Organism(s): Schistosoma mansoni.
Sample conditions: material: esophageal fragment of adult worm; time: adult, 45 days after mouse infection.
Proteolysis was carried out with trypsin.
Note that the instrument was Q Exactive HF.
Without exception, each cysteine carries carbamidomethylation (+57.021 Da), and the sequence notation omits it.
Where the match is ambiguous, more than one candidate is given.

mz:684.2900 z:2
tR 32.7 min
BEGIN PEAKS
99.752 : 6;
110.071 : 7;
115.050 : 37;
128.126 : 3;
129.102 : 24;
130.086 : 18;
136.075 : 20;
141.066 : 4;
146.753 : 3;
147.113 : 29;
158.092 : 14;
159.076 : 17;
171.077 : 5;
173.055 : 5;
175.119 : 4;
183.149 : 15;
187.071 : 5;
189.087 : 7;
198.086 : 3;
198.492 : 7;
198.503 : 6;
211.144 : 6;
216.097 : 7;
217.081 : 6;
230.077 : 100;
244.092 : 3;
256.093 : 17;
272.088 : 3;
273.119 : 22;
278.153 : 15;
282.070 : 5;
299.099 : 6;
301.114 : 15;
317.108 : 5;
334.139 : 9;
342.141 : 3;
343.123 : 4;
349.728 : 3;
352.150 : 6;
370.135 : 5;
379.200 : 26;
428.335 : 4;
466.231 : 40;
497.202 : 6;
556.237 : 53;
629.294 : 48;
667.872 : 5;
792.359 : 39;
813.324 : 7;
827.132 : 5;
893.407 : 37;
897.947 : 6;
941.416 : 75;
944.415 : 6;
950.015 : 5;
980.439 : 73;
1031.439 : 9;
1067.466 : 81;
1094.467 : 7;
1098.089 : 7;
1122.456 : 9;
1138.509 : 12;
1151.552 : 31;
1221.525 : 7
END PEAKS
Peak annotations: 147.113 y1; 278.153 y2; 379.200 y3; 466.231 y4; 629.294 y5; 792.359 y6; 893.407 y7; 980.439 y8; 1067.466 y9; 1138.509 y10; 115.050 b2; 230.077 b3; 301.114 b4; 129.102 y1-H2O; 130.086 y1-NH3; 370.135 b5-H2O; 273.119 a4; 141.066 int AS-H2O; 159.076 int AS; 171.077 int ST-H2O; 173.055 int GD; 187.071 int DA; 189.087 int ST; 244.092 int GDA; 334.139 int STY-H2O; 352.150 int STY; 136.075 immonium Y
Top hit: GGDASSTYYSTMK, almost certain
Mods: none
Molecular formula: C57H86N14O23S
Calculated mass: 1366.5711 Da
Explained intensity: 65%
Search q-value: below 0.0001
Precursor neutral mass: 1366.565 Da